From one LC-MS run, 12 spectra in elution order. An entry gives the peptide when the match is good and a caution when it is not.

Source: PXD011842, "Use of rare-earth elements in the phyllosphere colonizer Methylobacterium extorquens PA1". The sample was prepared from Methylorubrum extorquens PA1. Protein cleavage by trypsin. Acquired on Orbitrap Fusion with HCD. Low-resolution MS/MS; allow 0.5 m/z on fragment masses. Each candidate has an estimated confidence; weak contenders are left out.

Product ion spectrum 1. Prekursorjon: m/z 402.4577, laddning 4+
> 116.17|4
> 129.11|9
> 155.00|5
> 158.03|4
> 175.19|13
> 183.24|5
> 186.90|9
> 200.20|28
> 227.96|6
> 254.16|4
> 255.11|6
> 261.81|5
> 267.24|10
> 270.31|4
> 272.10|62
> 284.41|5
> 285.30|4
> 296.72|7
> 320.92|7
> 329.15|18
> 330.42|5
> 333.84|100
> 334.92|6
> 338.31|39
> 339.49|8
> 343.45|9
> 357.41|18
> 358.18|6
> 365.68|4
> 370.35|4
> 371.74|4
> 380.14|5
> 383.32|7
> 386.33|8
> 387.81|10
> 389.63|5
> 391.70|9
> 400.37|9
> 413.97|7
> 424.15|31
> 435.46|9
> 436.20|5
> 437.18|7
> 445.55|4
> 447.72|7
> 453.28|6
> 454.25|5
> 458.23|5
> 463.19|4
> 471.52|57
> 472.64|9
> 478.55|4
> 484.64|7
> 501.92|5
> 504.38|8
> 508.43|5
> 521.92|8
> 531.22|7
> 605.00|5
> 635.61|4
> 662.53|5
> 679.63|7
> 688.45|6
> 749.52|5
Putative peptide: SRRPSEIDGRDYR
Chance of being right: 90%
Other possibilities: none
Molecular formula: C65H107N25O23; Intensity explained: 39%; Cleavages seen: 6 of 12; Residues whose order the peaks leave open: S1-R3, P4-E6, I7-D8, G9-R10
Fragment assignments:
333.84  b9³⁺ or y5²⁺
471.52  b8²⁺
338.31  y2
424.15  b11³⁺
357.41  b6²⁺
175.19  y1
400.37  b3
453.28  y3

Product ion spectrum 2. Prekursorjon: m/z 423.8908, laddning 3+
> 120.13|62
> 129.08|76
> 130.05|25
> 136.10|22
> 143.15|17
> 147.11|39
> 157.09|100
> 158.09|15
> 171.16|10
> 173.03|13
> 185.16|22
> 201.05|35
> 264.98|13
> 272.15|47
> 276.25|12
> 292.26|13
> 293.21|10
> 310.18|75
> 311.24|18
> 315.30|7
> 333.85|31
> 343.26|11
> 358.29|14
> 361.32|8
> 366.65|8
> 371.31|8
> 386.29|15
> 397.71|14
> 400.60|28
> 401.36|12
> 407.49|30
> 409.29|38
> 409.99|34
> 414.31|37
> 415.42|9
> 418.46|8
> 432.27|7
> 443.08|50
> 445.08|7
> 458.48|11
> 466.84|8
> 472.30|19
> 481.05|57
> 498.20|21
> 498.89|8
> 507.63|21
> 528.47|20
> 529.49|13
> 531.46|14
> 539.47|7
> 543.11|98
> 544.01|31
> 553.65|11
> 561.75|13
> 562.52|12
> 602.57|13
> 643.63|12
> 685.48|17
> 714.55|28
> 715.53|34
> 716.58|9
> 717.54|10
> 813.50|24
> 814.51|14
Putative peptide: FKRENGLDYK
Chance of being right: 70%
Other possibilities: none
Fragment assignments:
129.08  y1-H2O
310.18  y2
120.13  imm F
481.05  b8²⁺
147.11  y1
414.31  b3-H2O or b7-H2O²⁺
136.10  imm Y
498.20  y8²⁺
561.75  y9²⁺
292.26  y2-H2O
276.25  b2
366.65  b6²⁺
432.27  b3

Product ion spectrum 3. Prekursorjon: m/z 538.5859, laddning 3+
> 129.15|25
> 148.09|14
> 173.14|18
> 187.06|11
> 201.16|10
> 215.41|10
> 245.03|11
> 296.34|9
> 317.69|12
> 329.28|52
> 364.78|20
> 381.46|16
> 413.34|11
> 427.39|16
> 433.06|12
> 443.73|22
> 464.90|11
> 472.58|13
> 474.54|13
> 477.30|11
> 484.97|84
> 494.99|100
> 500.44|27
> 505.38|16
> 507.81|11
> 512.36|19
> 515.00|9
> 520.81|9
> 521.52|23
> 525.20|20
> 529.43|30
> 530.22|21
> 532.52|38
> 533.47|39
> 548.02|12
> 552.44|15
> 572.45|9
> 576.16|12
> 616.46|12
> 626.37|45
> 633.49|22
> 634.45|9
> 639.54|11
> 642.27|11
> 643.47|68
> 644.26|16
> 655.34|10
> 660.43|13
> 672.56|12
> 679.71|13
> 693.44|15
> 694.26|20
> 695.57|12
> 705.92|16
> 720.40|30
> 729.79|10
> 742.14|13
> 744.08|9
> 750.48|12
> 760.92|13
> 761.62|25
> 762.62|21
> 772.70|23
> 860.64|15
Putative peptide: (pyro)-QDRQDYPRQDGPR
Chance of being right: 95%
Other possibilities: none
Molecular formula: C66H100N24O24; Intensity explained: 33%; Cleavages seen: 8 of 12; Residues whose order the peaks leave open: Q1-R3, Q9-D10, G11-P12
Fragment assignments:
494.99  y8²⁺
643.47  b10²⁺
329.28  y3
626.37  b5
532.52  precursor-H2O³⁺
720.40  b12²⁺
443.73  b7²⁺
364.78  y6²⁺
552.44  y9²⁺
616.46  y10²⁺
413.34  y7²⁺
572.45  y5

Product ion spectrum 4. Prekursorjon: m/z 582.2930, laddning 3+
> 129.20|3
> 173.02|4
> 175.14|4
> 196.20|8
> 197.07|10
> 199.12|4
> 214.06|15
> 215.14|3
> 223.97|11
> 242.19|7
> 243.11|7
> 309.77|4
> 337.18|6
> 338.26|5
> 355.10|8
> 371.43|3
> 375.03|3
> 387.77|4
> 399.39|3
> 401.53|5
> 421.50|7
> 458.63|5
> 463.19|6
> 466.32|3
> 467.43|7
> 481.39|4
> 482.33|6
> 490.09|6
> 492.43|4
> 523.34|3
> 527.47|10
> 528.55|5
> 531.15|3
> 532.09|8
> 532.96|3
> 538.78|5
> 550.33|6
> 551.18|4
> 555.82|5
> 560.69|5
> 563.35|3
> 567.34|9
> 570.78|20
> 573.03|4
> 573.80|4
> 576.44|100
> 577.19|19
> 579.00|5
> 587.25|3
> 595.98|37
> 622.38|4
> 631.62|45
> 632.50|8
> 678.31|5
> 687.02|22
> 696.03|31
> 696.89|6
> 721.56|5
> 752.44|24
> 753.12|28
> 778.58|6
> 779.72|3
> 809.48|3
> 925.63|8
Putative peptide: unknown

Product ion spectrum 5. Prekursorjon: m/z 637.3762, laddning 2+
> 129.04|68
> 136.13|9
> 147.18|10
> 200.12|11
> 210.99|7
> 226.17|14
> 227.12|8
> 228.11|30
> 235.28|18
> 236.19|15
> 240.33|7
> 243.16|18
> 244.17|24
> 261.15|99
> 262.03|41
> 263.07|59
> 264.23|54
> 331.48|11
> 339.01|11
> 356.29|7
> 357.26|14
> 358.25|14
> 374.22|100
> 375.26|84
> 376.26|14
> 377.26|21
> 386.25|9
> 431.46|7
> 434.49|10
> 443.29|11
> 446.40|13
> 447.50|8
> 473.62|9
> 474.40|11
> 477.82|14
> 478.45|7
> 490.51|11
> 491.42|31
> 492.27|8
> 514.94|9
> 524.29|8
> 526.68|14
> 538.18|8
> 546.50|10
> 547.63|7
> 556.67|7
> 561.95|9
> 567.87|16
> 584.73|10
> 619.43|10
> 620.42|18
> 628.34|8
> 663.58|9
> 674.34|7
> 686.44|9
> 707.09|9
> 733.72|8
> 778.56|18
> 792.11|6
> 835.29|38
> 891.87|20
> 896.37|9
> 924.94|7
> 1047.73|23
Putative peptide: no peptide assigned

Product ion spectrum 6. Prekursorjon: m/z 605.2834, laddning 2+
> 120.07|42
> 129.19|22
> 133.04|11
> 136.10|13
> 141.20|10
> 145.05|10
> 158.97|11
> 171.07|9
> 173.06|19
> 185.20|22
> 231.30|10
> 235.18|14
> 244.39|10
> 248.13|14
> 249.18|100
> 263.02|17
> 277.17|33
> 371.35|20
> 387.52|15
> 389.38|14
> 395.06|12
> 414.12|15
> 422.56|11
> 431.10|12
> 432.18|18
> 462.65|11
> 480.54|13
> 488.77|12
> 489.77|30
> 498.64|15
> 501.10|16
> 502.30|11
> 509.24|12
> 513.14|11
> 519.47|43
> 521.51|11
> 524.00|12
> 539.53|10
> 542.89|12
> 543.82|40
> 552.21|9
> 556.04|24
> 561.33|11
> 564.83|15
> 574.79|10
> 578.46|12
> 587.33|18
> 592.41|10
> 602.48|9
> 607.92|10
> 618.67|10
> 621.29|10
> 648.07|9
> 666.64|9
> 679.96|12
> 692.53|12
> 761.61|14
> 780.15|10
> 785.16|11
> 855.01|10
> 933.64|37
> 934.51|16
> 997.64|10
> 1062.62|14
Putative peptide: FEGDDGTVIEK
Chance of being right: 70%
Other possibilities: none
Fragment assignments:
249.18  a2
933.64  y9
277.17  b2
129.19  y1-H2O
371.35  y3-H2O
389.38  y3
761.61  y7
1062.62  y10
621.29  b6

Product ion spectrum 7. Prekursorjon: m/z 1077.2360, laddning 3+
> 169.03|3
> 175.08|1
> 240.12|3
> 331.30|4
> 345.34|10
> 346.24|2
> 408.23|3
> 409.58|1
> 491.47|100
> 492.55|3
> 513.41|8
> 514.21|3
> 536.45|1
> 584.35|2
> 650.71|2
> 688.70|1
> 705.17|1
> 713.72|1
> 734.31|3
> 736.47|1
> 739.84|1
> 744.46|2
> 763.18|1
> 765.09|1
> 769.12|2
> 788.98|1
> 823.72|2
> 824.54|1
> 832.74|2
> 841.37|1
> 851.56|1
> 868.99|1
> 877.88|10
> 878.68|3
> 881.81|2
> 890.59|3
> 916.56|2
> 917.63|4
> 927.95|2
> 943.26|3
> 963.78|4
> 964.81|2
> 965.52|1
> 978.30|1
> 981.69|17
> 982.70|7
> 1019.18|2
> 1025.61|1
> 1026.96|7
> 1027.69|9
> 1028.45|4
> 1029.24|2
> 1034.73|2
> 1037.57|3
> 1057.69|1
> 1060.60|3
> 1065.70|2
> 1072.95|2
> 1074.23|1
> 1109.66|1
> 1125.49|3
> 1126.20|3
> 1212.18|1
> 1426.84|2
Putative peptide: no confident match

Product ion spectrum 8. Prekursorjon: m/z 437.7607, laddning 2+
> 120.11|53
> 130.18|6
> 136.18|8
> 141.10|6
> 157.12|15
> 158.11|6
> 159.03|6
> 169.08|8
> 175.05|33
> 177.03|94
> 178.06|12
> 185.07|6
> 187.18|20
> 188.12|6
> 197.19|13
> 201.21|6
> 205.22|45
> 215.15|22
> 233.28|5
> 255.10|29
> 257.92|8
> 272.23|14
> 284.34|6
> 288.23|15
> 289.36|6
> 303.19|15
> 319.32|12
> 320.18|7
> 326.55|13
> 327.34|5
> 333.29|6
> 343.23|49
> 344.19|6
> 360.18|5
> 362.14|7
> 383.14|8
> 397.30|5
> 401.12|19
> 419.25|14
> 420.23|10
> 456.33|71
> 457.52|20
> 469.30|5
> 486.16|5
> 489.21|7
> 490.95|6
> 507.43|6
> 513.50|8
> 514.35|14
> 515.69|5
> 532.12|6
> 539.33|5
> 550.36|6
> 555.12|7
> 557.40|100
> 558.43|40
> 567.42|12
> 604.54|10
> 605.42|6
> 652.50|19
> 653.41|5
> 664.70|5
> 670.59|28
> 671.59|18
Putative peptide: no reliable match

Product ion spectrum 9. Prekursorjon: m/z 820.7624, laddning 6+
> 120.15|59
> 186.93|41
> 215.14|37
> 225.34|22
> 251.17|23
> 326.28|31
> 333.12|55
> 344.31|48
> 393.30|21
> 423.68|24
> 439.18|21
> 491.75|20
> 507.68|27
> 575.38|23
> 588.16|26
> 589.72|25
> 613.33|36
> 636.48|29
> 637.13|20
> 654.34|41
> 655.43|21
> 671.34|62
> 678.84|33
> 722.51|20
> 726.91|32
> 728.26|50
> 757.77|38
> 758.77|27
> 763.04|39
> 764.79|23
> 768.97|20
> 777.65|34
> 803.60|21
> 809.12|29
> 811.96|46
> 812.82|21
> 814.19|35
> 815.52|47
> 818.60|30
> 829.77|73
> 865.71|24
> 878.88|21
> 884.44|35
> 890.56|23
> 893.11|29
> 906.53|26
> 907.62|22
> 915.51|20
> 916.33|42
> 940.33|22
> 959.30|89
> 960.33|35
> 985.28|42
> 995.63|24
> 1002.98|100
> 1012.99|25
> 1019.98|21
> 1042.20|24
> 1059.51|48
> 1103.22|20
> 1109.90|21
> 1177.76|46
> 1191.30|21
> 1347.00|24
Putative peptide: no confident match

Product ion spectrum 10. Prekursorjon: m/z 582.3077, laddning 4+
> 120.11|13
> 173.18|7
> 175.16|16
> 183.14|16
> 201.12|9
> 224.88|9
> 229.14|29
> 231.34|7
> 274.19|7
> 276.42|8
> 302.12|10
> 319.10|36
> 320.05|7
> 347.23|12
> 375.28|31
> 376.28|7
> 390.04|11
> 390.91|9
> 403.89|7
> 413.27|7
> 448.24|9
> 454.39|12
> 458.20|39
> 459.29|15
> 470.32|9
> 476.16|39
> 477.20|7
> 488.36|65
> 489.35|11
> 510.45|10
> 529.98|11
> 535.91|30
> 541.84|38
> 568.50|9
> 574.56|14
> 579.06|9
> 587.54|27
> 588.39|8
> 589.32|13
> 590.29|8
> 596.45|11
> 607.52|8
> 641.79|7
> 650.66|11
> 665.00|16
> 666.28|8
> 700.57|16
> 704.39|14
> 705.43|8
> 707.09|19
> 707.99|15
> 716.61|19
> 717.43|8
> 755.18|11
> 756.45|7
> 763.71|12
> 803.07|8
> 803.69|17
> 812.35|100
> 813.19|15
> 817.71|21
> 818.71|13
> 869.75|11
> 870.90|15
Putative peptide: no reliable match

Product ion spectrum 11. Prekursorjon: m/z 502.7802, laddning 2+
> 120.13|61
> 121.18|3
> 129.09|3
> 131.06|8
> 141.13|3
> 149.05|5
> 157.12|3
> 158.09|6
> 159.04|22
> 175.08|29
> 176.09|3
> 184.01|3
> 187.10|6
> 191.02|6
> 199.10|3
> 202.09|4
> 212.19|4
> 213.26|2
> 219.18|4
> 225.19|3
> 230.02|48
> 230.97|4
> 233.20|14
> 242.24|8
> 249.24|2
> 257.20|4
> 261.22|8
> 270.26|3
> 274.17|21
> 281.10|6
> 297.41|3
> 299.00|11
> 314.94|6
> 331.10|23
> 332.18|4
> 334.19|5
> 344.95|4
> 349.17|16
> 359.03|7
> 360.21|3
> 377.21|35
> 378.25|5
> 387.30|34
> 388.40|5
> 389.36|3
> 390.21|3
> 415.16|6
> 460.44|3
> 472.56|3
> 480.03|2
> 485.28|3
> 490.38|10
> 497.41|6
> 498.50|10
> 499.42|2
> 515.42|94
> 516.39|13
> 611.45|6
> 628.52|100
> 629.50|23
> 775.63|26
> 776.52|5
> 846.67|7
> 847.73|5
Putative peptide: no peptide assigned

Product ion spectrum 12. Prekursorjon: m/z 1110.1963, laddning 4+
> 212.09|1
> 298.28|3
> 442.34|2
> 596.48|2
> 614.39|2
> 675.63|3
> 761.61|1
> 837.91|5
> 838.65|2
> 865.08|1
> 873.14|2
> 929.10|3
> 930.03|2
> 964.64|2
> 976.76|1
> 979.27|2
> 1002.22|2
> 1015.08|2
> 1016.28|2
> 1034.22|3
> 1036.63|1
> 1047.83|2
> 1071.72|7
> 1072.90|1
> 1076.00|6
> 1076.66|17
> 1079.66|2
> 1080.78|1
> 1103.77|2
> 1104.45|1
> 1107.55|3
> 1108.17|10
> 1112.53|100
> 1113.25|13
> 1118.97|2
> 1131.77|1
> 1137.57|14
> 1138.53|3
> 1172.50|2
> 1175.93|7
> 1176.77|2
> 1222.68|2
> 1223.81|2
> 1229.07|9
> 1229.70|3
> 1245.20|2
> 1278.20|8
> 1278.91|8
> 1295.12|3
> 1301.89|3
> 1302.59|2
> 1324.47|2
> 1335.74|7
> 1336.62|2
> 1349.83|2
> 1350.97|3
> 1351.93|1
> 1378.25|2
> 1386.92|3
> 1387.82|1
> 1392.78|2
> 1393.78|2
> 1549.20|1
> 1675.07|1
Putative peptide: not identified